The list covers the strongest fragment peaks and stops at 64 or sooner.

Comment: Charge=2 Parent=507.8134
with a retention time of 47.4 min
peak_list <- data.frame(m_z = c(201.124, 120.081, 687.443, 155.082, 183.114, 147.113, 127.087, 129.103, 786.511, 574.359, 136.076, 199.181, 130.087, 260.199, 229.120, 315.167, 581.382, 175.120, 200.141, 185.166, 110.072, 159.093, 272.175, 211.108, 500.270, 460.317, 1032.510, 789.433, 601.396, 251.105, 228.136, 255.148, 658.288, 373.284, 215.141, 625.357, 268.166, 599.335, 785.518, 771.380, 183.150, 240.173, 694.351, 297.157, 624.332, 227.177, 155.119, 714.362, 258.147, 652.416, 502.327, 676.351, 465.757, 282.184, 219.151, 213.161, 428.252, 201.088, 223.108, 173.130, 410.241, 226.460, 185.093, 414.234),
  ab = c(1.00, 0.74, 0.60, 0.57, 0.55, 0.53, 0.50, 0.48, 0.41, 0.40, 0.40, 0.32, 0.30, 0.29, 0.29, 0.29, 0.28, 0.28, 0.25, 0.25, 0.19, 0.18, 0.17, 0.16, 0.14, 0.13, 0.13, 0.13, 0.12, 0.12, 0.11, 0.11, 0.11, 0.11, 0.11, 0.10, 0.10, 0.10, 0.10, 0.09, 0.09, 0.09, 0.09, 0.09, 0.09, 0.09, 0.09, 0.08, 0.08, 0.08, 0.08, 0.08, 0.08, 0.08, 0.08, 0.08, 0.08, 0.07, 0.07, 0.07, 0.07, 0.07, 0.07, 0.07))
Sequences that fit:
#1 EVVLNSLLK | 99%
Mods: none
Elemental formula: C46H83N11O14
Share of listed intensity explained: 40%
Stretches of unproven order: E1-V2
Assigned peaks: 129.103 = y1-H2O+, 130.087 = y1-NH3+, 147.113 = y1+, 201.124 = a2+, 211.108 = b2-H2O+, 229.120 = b2+, 260.199 = y2+, 297.157 = internal LNS-H2O, 315.167 = internal LNS, 373.284 = y3+, 414.234 = internal VLNS, 428.252 = internal LNSL, 460.317 = y4+, 574.359 = y5+, 624.332 = b6-H2O+, 687.443 = y6+, 786.511 = y7+

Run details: The peptides come from proteins digested with trypsin. These are HCD spectra.